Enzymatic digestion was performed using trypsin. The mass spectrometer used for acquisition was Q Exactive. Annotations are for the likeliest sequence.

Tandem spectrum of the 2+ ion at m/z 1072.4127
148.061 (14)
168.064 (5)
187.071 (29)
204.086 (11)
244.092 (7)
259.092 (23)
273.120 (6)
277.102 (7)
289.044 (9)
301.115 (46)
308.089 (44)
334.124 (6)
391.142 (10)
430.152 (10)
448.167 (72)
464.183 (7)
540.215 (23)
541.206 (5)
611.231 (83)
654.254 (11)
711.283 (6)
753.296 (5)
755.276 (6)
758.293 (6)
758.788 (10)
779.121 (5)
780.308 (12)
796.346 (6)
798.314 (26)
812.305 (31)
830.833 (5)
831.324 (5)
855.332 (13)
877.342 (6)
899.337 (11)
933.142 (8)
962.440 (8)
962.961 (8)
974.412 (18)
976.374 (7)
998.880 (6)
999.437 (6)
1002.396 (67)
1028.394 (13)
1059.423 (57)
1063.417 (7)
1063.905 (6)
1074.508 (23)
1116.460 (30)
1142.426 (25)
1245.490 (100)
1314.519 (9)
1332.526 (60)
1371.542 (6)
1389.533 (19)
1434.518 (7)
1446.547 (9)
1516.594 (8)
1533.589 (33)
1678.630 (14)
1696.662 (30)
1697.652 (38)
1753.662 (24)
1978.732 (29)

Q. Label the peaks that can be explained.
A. y1+ = 148.061, y2+ = 277.102, y3+ = 334.124, y4+ = 391.142, y5+ = 448.167, y6+ = 611.231, y8+ = 755.276, y9+ = 812.305, y10+ = 899.337, y11+ = 1028.394, y13+ = 1142.426, b7+ = 540.215, b9+ = 654.254, b10+ = 711.283, b11+ = 798.314, b12+ = 855.332, b13+ = 1002.396, b14+ = 1059.423, b15+ = 1116.460, b16+ = 1245.490, b17+ = 1332.526, b18+ = 1389.533, b19+ = 1446.547, b20+ = 1533.589, b21+ = 1696.662, b22+ = 1753.662, b22++ = 877.342, b25++ = 998.880, y2-H2O+ = 259.092, y5-H2O+ = 430.152, b11-H2O+ = 780.308, b17-H2O+ = 1314.519, b18-H2O+ = 1371.542, b20-H2O++ = 758.293, b21-H2O+ = 1678.630, b25-H2O+ = 1978.732, a13+ = 974.412, precursor-H2O++ = 1063.417, precursor-NH3++ = 1063.905, GE internal = 187.071, GGE internal = 244.092, GGGE internal = 301.115, b20-H2O++ M+1 = 758.788, b21+ M+1 = 1697.652

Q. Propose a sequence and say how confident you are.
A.
1. GGSGGSHGGGSGFGGESGGSYGGGEE, probability 0.99

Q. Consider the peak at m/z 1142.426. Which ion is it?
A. The annotation at m/z 1142.426 is y13+, which stands for the last 13 residues (GGESGGSYGGGEE), charge 1+.